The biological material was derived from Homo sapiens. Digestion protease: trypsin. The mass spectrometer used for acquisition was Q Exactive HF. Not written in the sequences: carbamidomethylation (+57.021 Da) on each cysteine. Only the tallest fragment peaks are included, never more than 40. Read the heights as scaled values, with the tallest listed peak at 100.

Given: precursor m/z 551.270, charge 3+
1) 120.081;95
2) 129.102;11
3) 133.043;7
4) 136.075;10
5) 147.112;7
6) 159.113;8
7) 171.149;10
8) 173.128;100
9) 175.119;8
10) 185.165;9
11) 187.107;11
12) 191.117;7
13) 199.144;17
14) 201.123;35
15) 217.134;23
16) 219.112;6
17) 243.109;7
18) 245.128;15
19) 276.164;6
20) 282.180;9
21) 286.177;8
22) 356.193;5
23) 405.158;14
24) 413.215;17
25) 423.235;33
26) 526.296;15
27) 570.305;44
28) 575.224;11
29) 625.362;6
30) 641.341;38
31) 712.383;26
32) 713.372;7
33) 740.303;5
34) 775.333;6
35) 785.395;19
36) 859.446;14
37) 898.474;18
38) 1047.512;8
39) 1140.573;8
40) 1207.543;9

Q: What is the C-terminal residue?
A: Arginine, written R.

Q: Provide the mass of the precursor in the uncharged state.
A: 1650.788 Da, obtained as 3 × (m/z − 1.00728).

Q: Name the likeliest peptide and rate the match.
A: TVPFCSTFAAFFTR
Reliability: 0.99

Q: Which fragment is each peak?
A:
- 120.081: Imm-F
- 133.043: Imm-C(cam)
- 173.128: a2
- 175.119: y1
- 191.117: int FA-CO
- 201.123: b2
- 217.134: int PF-CO
- 219.112: int FA
- 245.128: int PF
- 276.164: y2
- 405.158: int PFC
- 423.235: y3
- 570.305: y4
- 641.341: y5
- 712.383: y6
- 740.303: int PFCSTF
- 775.333: b7-H2O
- 859.446: y7
- 1047.512: y9
- 1207.543: y10

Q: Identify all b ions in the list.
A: b2.

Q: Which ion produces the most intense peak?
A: m/z 173.128 is a2: the first 2 residues (TV), charge 1+, minus CO.

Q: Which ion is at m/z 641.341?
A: It is y5 at m/z 641.341: the last 5 residues (AFFTR), charge 1+.